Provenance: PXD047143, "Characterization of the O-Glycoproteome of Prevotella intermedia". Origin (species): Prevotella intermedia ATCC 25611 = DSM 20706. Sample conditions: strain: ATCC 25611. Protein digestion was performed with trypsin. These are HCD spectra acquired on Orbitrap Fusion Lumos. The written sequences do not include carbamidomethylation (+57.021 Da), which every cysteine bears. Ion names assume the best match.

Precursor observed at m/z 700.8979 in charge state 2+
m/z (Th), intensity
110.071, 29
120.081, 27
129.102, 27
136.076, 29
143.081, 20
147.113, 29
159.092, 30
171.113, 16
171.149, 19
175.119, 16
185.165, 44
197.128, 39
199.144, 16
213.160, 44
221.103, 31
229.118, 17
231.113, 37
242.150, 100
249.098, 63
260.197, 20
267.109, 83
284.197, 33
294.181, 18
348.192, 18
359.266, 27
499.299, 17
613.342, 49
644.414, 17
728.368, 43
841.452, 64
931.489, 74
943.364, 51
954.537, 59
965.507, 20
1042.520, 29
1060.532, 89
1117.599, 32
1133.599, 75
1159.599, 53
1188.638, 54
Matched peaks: 136.08 (imm. Y) | 175.12 (y1) | 185.17 (a2) | 213.16 (b2) | 284.20 (b3) | 348.19 (AYL internal) | 499.30 (y4) | 613.34 (y5) | 728.37 (y6) | 841.45 (y7) | 954.54 (y8) | 1117.60 (y9) | 1188.64 (y10)
Peptide: LVAYLLDNPNIR (very strong)
PTMs: none
Calculated mass: 1399.7823 Da
Precursor mass error: -0.8 ppm
Share of listed intensity explained: 32%
Backbone bonds with an ion: 8 of 11
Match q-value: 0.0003
Neutral mass: 1399.781 Da